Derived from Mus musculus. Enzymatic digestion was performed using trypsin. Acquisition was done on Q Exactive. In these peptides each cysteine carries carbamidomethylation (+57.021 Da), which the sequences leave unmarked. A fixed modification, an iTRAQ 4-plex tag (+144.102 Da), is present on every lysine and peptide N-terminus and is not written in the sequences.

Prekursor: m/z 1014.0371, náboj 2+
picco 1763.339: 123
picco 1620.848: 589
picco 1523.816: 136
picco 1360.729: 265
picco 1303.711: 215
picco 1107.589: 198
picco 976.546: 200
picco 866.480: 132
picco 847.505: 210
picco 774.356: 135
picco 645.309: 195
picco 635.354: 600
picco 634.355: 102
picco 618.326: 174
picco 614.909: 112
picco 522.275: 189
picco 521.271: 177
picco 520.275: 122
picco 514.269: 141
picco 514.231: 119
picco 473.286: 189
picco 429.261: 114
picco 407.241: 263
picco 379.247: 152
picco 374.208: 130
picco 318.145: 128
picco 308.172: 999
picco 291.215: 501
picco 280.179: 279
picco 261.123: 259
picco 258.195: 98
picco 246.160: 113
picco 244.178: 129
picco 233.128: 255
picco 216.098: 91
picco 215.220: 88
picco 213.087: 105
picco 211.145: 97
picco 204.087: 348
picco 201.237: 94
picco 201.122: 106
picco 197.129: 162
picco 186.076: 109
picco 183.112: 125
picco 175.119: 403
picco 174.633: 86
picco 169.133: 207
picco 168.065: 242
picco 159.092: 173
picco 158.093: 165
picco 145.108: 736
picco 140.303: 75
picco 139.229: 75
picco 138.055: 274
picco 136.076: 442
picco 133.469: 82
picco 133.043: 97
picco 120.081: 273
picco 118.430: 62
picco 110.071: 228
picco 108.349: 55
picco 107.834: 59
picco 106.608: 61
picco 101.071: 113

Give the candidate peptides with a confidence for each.
YVPYGPVMEVLPYLSR
Match probability: 0.99

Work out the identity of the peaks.
b1 308.172, tag ion 145.108, y5 635.354, y14 1620.848, imm Y 136.076, y1 175.119, a1 280.179, y12 1360.729, b2 407.241, int PY 261.123, int PY-CO 233.128, y11 1303.711, y7 847.505, int VP-CO 169.133, y8 976.546, y9 1107.589, int PYGPVM 645.309, y4-NH3 521.271, y5-NH3 618.326, y1-NH3 158.093, int VP 197.129, a2 379.247, int PYGPV 514.269, int LPY 374.208, int PYG 318.145, int LS-H2O 183.112, int LS 201.122, int LP 211.145

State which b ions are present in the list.
b1 and b2.

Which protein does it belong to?
Proline dehydrogenase 1, mitochondrial (Prodh, Q9WU79), residues 547 to 562.

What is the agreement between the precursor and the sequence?
Error -6.1 ppm vs. calculated m/z 1014.0433.

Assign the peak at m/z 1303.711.
For m/z 1303.711, the assignment is y11: the last 11 residues (PVMEVLPYLSR), charge 1+.